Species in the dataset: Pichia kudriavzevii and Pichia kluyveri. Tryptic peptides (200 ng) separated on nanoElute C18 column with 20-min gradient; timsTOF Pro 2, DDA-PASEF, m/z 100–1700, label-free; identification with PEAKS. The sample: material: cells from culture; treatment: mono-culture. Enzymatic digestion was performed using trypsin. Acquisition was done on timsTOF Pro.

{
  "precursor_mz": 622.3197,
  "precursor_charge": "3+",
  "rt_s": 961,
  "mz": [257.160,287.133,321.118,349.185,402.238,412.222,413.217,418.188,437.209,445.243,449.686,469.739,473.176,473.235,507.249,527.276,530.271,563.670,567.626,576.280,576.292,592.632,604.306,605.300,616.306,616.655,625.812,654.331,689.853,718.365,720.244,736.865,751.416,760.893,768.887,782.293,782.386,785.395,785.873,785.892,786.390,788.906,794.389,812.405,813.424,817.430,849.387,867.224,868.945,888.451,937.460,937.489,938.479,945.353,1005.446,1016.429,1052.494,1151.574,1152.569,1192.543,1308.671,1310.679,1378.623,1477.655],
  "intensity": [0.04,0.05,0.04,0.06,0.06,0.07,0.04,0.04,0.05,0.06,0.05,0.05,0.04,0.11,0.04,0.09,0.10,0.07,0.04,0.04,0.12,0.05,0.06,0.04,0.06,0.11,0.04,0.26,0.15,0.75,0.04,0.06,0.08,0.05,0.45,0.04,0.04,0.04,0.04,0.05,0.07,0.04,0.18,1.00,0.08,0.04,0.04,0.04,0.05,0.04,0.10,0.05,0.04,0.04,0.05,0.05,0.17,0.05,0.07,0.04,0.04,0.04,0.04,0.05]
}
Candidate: AGISTGAGVVDADYRGEVK
ID confidence: 99%
Also possible: none close
Chemical formula: C79H129N23O29; Precursor error: +2.5 ppm; Share of listed intensity explained: 59%; Bond coverage: 11 of 18; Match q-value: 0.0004; Source protein: Deoxyuridine 5'-triphosphate nucleotidohydrolase (DAPK24_006610, A0AAV5QXR9); Location: 69-87; Taxon: Pichia kluyveri; Stretches of unproven order: A1-G2, A12-D13, Y14-K19
Assignments:
287.133  int TGAG
412.222  b5-H2O
576.292  y10++
616.306  precursor-H2O+++
625.812  y11++
654.331  y12++
689.853  y13++
718.365  y14++
736.865  b16-H2O++
751.416  y6
768.887  y15++
812.405  y16++
868.945  y17++
888.451  y18-H2O++
937.460  y8
1052.494  y9
1151.574  y10
1152.569  y10 M+1